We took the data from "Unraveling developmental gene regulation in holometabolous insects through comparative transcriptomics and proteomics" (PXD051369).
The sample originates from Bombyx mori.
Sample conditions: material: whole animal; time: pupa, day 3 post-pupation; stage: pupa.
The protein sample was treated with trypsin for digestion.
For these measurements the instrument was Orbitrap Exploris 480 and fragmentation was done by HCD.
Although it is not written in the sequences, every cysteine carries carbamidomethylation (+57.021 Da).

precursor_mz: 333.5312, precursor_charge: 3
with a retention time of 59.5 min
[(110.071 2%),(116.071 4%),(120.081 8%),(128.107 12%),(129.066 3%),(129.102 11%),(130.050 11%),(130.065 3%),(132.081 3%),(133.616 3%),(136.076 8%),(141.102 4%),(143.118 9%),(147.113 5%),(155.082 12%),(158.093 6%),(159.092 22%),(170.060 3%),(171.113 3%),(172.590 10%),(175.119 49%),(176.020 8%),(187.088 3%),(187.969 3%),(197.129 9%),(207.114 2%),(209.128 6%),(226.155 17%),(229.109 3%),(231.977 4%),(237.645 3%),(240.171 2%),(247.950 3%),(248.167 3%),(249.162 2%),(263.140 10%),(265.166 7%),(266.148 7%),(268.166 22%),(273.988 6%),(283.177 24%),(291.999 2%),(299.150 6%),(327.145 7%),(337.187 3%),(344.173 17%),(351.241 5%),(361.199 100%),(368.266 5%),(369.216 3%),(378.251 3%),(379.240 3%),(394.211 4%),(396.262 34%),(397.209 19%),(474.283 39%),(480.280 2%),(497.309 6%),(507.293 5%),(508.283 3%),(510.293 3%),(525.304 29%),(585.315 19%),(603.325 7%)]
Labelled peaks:
175.119	y1
361.199	y2
474.283	y3
237.645	y3(2+)
603.325	y4
226.155	b2
283.177	b3
396.262	b4
525.304	b5
158.093	y1-NH3
344.173	y2-NH3
172.590	y2-NH3(2+)
585.315	y4-H2O
209.128	b2-NH3
265.166	b3-H2O
266.148	b3-NH3
378.251	b4-H2O
507.293	b5-H2O
508.283	b5-NH3
368.266	a4
497.309	a5
143.118	internal GL-CO
155.082	internal PG
171.113	internal GL
268.166	internal PGL
397.209	internal PGLE
510.293	internal PGLEI
159.092	imm. W
Assignment: KPGLEIWR
Posterior probability: 99%
Alternative assignments: none found
Chemical formula: C47H75N13O11; Error: +0.9 ppm; Species: Bombyx mori; Stretches of unproven order: K1-P2